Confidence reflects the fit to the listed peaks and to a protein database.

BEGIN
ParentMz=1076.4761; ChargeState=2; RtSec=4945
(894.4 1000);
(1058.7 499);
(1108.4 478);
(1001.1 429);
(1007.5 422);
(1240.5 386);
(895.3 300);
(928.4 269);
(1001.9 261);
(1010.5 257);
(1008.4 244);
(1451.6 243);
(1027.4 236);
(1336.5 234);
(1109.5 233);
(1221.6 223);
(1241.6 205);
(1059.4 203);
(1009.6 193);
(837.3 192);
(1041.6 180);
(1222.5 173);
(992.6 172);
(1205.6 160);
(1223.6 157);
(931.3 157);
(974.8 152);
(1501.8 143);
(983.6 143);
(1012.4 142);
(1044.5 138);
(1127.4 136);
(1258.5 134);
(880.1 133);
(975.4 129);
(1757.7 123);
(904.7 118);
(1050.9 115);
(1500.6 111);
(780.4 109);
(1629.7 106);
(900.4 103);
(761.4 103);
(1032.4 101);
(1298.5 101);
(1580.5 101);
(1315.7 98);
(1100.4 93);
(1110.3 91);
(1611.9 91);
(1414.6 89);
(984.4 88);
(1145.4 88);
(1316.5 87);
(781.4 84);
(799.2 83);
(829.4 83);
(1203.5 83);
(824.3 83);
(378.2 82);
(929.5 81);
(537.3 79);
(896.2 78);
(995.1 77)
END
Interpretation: AGGGTNNEDDLTLGGKEQNFD (99%)
Modified residues: none
Formula: C87H134N26O38
Calculated monoisotopic mass: 2150.9352 Da
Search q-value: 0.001
Precursor neutral mass: 2150.938 Da
Peptide ends: one end was not made by the enzyme
Annotated peaks:
780.4,y6
799.2,b9-NH3
837.3,y7
894.4,y8
895.3,y8 iso1
931.3,b10
1001.1,b20-H2O^2
1007.5,y9
1008.4,y9 iso1
1012.4,y19^2
1027.4,b11-NH3
1044.5,b11
1108.4,y10
1109.5,y10 iso1
1127.4,b12-H2O
1145.4,b12
1203.5,y11-H2O
1221.6,y11
1222.5,y11 iso1
1240.5,b13-H2O
1241.6,b13-H2O iso1
1258.5,b13
1298.5,b14-NH3
1336.5,y12
1451.6,y13
1500.6,b16
1629.7,b17
1757.7,b18

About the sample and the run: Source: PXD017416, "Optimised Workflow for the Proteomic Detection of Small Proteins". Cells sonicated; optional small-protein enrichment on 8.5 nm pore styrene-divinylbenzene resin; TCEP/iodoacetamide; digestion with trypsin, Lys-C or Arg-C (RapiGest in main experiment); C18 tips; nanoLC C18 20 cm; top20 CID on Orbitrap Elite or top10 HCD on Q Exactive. Sample details: organism: Bacillus subtilis; strain: 168 trp+; material: cells; extract: Arg-C digest; method: LTQ Orbitrap Elite, CID. Peptides were produced with trypsin as the protease. Peptide fragmentation: CID. MS2 resolution: low (0.5 m/z tolerance).